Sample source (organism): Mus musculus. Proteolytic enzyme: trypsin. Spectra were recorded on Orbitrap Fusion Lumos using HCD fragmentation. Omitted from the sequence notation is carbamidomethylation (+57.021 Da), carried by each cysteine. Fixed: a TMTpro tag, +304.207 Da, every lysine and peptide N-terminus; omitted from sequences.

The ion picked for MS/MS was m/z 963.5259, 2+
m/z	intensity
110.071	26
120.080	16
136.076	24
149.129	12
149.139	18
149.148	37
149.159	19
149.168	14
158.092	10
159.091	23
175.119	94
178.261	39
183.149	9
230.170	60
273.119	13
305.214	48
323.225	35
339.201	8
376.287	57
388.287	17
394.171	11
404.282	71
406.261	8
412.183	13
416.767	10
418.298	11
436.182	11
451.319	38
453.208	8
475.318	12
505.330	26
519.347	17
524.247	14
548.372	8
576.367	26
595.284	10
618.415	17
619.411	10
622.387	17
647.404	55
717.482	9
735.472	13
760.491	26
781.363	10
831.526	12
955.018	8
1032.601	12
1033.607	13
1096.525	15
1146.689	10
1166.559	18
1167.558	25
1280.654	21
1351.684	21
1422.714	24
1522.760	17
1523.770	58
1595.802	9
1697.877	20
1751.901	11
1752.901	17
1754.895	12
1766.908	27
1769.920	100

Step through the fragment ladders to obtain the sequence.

The precursor at m/z 963.5259, charge 2+, has a neutral mass of 1925.037 Da.

y-ion ladder, read starting at the C-terminus, from H2O plus a proton (19.018):
y1 175.119: +156.101 = R
y3 453.208: +278.089 = possibly D + Y, or F + M, or M + M(+15.99) (order not shown)
y4 524.247: +71.039 = A
y5 595.284: +71.037 = A
y6 781.363: +186.079 = W
y ion 1166.559: +385.196 = residues not identified by this step
y ion 1522.760: +356.201 = residues not identified by this step
Subtract the last y ion from the whole peptide (MH+): 403.28 = V with the terminal +304.21

In the b series, reading runs from the N-terminus and begins at a proton (1.007):
b1 404.282: +403.275 = V with the terminal +304.21
b2 505.330: +101.048 = T
b3 576.367: +71.037 = A
b4 647.404: +71.037 = A
b5 760.491: +113.087 = L/I
b6 831.526: +71.035 = A
b8 1032.601: +201.075 = possibly N + S (order not shown)

From b 1032.601, y 781.363 and the neutral mass: 113.09 = L/I

These singly charged ions give only part of the sequence: VTAALA{201.075}LWAA{278.089}R. L is written for L/I.

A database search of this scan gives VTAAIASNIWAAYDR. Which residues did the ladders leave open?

201.075 Da is SN, whose residues add up to 201.075.
278.089 Da is YD, whose residues add up to 278.090.
Peptide mass: 1925.033 Da (calculated).

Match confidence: 99%
Annotation:
136.076 immonium Y
158.092 y(1)-17
159.091 immonium W
175.119 y(1)
273.119 y(2)-17
305.214 intact tag
376.287 a(1)
404.282 b(1)
436.182 y(3)-17
453.208 y(3)
505.330 b(2)
524.247 y(4)
548.372 a(3)
576.367 b(3)
595.284 y(5)
619.411 a(4)
647.404 b(4)
760.491 b(5)
781.363 y(6)
831.526 b(6)
955.018 p-17^2+
1032.601 b(8)
1033.607 b(8) isotope
1166.559 y(10)
1167.558 y(10) isotope
1522.760 y(14)